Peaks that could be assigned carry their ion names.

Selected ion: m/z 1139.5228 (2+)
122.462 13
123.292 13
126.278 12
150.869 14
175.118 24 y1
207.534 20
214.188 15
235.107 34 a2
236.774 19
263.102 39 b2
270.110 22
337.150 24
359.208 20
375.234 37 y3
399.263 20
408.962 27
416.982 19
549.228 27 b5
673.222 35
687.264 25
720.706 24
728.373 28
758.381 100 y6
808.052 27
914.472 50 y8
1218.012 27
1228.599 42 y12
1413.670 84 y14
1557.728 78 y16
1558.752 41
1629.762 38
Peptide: DFGQTTAGSANGGAEGVGYYSLR (fairly confident, 90%)
Monoisotopic mass: 2277.0298 Da
Precursor mass error: +0.5 ppm
Intensity explained: 52%
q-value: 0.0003
Taxon: Candidatus Thiodictyon
Measured neutral mass: 2277.031 Da
Residues whose order the peaks leave open: D1-F2, G3-T5, T6-A7, G8-S9, A10-N11, G12-E15, G16-V17, G18-Y20, S21-L22

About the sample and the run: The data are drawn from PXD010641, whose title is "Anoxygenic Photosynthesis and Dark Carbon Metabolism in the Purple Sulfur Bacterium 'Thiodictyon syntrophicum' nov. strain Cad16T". Biological source: Candidatus Thiodictyon syntrophicum str. Cad16. Sample details: strain: Cad16T; genome: GCA_002813775.1; material: cells from in situ dialysis bag culture; medium: autotrophic Pfennig's medium II; setting: Lake Cadagno chemocline, in situ. Digestion: trypsin. Mass spectrometer: Q Exactive. Fragmentation method: HCD.